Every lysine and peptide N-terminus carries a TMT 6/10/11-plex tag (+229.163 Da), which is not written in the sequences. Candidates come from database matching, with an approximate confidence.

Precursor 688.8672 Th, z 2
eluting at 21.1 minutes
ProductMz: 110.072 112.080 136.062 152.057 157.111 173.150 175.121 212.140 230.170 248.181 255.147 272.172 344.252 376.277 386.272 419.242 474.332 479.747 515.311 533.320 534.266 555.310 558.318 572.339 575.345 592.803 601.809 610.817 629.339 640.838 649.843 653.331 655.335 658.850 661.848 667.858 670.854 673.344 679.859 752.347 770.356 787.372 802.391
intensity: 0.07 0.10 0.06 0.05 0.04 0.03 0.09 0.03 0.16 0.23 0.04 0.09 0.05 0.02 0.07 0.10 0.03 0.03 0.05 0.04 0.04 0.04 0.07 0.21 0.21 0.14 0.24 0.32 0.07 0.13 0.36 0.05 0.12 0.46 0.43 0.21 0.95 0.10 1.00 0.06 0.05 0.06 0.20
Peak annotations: y1-H2O (157.111), y1 (175.121), cleaved tag (230.170), y2-NH3 (255.147), y2 (272.172), b1 (386.272), y3 (419.242), b6^2 (479.747), b3-NH3 (555.310), y4-NH3 (558.318), b3 (572.339), y4 (575.345), b8-H2O^2 (592.803), b8^2 (601.809), y5-NH3 (673.344), prec-H2O^2 (679.859), y6-H2O (787.372), b5 (802.391)
Best candidate: RADDDRFPR (high)
Elemental formula: C55[13C]4H94N19[15N]O18; Precursor error: +2.8 ppm; Share of listed intensity explained: 42%; Bond coverage: 6 of 8; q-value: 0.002; Source protein: Eukaryotic translation initiation factor 3 subunit A (EIF3A, Q14152); Species: Homo sapiens; Order taken from the database: A2-D3

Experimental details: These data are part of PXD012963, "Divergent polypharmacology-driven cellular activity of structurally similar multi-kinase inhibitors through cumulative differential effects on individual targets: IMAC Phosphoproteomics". The sample was obtained from Homo sapiens. The sample: strain: NCI-H1155; material: cells; health: lung cancer cell line; dose: 1 µM; time: 3 h; extract: IMAC phosphopeptide enrichment; tmt channels: DMSO vehicle, foretinib, cabozantinib (duplicates each). Enzyme used for proteolysis: trypsin. Mass spectrometer: Q Exactive.